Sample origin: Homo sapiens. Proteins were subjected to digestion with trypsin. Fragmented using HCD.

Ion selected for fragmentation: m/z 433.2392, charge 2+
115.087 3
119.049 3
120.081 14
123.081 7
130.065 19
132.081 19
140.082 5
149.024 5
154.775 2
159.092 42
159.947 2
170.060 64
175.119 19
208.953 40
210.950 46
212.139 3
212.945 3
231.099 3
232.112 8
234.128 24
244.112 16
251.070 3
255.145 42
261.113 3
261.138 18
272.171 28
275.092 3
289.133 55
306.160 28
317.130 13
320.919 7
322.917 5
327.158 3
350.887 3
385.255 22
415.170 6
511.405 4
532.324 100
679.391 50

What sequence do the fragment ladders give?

For precursor m/z 433.2392 and charge 2+: neutral mass 864.464 Da.

The y series is read from the C-terminus and starts from water plus a proton (19.018):
y1 175.119: +156.101 = R
y2 272.171: +97.052 = P
y3 385.255: +113.084 = L/I
y4 532.324: +147.069 = F
y5 679.391: +147.067 = F
From the end of the y ladder to the whole peptide (MH+): 186.08 = W

The peptide that matches is WFFLPR, with a calculated mass of 864.465 Da. The masses do not tell L from I, so that choice is not read from the ladders.

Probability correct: 0.99
Peak annotations:
mz,ion
532.324,y4+
679.391,y5+
255.145,y2-NH3+
159.092,immonium W
272.171,y2+
306.160,a2+
385.255,y3+
175.119,y1+
120.081,immonium F